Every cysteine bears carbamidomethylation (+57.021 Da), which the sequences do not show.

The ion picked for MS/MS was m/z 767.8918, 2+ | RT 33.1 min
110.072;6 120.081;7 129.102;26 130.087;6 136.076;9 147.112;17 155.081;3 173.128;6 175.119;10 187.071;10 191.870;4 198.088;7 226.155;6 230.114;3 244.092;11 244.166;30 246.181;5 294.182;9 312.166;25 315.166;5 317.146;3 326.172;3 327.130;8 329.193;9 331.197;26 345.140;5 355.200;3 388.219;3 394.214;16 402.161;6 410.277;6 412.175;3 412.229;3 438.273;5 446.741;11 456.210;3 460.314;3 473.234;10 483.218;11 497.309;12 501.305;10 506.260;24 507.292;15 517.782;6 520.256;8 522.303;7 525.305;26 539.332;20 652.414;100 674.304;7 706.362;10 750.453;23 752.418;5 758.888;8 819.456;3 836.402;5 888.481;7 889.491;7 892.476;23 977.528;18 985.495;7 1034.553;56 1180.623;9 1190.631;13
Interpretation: ASGEGVGPQEYTLVK (99%)
Chemical formula: C67H107N17O24
Matched intensity: 29%
Protein match: leucine--tRNA ligase (PSYICH_LOCUS138, A0A9P0G3V0)
Position in protein: 253-267
Protein's organism: Psylliodes chrysocephalus
Precursor neutral mass: 1533.769 Da
Interpreted peaks:
129.10,y1-18
130.09,y1-17
136.08,immonium Y
147.11,y1
198.09,b3-18
244.09,int(GEG)
246.18,y2
317.15,a4
327.13,b4-18
345.14,b4
402.16,b5
460.31,y4
483.22,b6-18
517.78,y9^2
752.42,y6
758.89,precursor-18^2
977.53,y8
1034.55,y9
1190.63,y11

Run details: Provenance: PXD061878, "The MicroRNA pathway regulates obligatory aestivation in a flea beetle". The sample derives from Psylliodes chrysocephalus. Sample details: material: whole body, adult females (pool of 4). The peptides result from digestion with trypsin. Which instrument and fragmentation? Q Exactive and HCD.